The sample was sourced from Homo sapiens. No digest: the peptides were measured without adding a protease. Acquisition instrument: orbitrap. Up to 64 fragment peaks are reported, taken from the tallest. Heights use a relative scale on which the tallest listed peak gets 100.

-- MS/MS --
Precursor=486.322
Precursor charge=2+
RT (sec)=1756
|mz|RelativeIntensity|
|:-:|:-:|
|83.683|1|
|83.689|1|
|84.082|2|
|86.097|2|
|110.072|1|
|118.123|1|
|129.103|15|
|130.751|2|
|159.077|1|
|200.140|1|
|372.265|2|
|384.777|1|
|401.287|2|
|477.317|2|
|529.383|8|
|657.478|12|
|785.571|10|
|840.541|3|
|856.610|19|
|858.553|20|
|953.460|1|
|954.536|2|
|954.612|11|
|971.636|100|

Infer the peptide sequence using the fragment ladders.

With m/z 486.322 and charge 2+, the precursor has a neutral mass of 970.629 Da.

y ions, from the C-terminus, starting at water plus a proton (19.018):
y(n) 401.287: +382.269 = a gap that this step does not resolve
y(n) 529.383: +128.096 = K
y(n) 657.478: +128.095 = K
y(n) 785.571: +128.093 = K
y(n) 856.610: +71.039 = A
MH+ - last y ion: 115.03 = D

That gives DAKKK[382.269 Da]; these steps do not settle the rest.

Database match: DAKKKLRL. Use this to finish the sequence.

LRL accounts for the 382.269 gap (calc. 382.269).
Total: 970.629 Da calculated, 970.629 Da from the precursor.

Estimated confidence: 99%
Peak labels: 971.64: p, 856.61: y7, 657.48: y5, 785.57: y6, 529.38: y4, 840.54: b7, 84.08: Imm-K-NH3, 86.10: Imm-L/I, 401.29: y3, 477.32: p-H2O++, 159.08: a2, 384.78: y6-NH3++